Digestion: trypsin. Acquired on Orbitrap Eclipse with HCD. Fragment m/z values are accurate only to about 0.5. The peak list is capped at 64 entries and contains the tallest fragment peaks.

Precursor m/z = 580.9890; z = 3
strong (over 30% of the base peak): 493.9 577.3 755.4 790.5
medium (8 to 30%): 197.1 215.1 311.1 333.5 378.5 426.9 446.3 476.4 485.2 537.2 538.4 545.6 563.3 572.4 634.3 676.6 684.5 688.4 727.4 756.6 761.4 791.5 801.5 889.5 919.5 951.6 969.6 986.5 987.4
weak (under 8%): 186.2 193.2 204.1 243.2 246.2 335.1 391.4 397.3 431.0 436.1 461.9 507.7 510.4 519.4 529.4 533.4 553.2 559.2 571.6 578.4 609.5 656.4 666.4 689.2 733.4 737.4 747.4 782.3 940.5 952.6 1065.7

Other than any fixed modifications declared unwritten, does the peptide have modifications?
No modification to report.

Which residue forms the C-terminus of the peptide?
The residue is lysine (K).

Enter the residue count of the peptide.
Residues: 17.

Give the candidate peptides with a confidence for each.
PGMVVTVAPVNVTTEVK
ID confidence: very high, 99%

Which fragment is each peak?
{"246.2": "y2", "378.5": "b8++", "426.9": "b9++", "476.4": "y4 or b10++", "493.9": "y9++", "529.4": "y10++", "533.4": "b11++", "577.3": "y5", "578.4": "y5 isotope", "666.4": "b7-H2O", "676.6": "y6", "737.4": "b8-H2O", "755.4": "b8", "790.5": "y7", "791.5": "y7 isotope", "889.5": "y8", "951.6": "b10", "952.6": "b10 isotope", "969.6": "y9-NH3", "986.5": "y9", "987.4": "y9 isotope", "1065.7": "b11"}